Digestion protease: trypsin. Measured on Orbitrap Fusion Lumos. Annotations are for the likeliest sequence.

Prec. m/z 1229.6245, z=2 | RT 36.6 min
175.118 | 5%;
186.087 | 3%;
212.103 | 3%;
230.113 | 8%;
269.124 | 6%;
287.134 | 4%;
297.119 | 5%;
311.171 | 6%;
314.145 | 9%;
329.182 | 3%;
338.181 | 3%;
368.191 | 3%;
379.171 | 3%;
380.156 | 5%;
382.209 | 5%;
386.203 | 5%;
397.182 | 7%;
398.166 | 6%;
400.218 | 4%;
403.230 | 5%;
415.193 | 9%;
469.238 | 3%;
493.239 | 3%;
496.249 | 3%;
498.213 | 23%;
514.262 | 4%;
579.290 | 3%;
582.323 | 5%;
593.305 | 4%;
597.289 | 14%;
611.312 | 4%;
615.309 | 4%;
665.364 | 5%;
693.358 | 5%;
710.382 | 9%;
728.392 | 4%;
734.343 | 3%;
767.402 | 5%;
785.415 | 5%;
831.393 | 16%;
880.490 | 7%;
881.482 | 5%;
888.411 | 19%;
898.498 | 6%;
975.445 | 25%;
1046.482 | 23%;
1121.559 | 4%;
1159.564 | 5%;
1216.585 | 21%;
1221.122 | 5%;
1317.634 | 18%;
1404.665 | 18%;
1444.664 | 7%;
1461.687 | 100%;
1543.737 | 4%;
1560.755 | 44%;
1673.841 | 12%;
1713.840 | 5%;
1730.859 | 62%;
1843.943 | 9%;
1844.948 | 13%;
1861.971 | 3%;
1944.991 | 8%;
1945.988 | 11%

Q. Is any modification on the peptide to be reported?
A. Yes. On the peptide: carbamidomethylation on C22.

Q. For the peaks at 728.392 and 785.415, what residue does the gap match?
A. Subtraction gives 57.023, which matches the residue mass of glycine (G) (57.021).

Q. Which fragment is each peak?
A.
1461.687 → y14
1730.859 → y17
1560.755 → y15
975.445 → y8
1046.482 → y9
498.213 → y3
1216.585 → y11
888.411 → y7
1404.665 → y13
1317.634 → y12
831.393 → y6
1844.948 → b20-NH3
1673.841 → y16
1945.988 → y19 13C
415.193 → int(TQGQ)
314.145 → int(QGQ)
1843.943 → y18
710.382 → b7-H2O
230.113 → int(TQ)
1944.991 → y19
880.490 → b9-H2O
1444.664 → y14-NH3
311.171 → b3-H2O
269.124 → int(TQG-H2O)
898.498 → b9
1221.122 → prec-NH3^2+
1713.840 → y17-NH3
785.415 → b8
767.402 → b8-H2O
175.118 → y1
1159.564 → y10
386.203 → b4
615.309 → b6
514.262 → b5
287.134 → int(TQG)
728.392 → b7
1543.737 → y15-NH3
400.218 → int(GQTI)
329.182 → b3
338.181 → y2
1861.971 → b20
212.103 → int(TQ-H2O)
379.171 → int(SGPH)
734.343 → y5
368.191 → b4-H2O
186.087 → int(QG)
496.249 → b5-H2O

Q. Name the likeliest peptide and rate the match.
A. VTQGQTIGLVGSTGLASGPHVC[Carbamidomethyl]YR 0.99

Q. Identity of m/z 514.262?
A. m/z 514.262 represents b5, namely the first 5 residues (VTQGQ), charge 1+.